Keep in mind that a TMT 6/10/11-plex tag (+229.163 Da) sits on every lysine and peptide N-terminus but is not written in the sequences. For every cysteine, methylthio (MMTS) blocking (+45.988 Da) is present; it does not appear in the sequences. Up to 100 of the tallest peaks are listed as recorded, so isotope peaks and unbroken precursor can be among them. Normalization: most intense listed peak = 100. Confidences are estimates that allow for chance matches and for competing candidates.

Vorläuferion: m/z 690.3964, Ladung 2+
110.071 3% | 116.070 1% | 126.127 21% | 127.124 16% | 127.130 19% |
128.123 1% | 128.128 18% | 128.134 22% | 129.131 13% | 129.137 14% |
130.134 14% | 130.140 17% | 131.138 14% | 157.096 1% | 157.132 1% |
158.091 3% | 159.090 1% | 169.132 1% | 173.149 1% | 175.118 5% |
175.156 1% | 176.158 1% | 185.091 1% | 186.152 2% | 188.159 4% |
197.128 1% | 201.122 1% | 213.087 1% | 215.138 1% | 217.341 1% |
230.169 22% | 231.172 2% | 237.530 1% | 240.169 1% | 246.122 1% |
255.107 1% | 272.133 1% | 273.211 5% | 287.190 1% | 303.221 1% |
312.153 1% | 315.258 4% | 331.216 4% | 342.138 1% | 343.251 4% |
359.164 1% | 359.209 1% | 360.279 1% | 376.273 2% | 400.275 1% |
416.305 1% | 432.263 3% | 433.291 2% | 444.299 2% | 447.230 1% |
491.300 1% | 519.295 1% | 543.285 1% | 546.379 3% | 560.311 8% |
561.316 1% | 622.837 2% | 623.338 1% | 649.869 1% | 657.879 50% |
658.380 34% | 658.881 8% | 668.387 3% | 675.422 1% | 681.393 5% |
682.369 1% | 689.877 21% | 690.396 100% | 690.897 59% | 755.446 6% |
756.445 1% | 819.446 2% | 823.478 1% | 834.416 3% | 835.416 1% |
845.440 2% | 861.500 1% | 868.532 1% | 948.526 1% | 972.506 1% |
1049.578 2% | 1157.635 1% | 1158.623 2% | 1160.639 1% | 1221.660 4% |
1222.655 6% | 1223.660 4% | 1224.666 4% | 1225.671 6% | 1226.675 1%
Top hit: TTSWELGK (0.99)
PTMs: only the fixed ones; Molecular formula: C57[13C]8H104N12[15N]2O18; Monoisotopic mass: 1378.7862 Da; Bond coverage: 7 of 7; Protein match: Alanyl-tRNA editing protein Aarsd1 (Aarsd1, Q5XI97); Residues: 127-134; Species: Rattus norvegicus; Measured neutral mass: 1378.778 Da
Identified fragments: 126.127 is tag reporter; 127.124 is tag reporter; 127.130 is tag reporter; 128.123 is tag reporter; 128.128 is tag reporter; 128.134 is tag reporter; 129.131 is tag reporter; 129.137 is tag reporter; 130.134 is tag reporter; 130.140 is tag reporter; 131.138 is tag reporter; 159.090 is imm W; 230.169 is whole tag; 231.172 is whole tag isotope; 303.221 is a1; 331.216 is b1; 376.273 is y1; 432.263 is b2; 433.291 is y2; 491.300 is a3; 519.295 is b3; 546.379 is y3; 675.422 is y4; 681.393 is precursor-H2O^2; 690.396 is precursor^2; 690.897 is precursor^2 isotope; 834.416 is b5; 835.416 is b5 isotope; 861.500 is y5; 948.526 is y6; 1049.578 is y7

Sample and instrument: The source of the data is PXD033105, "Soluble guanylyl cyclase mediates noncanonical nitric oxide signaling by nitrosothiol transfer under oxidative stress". The study covers Mus musculus and Rattus norvegicus. Protease: trypsin. Spectra were acquired on Q Exactive HF.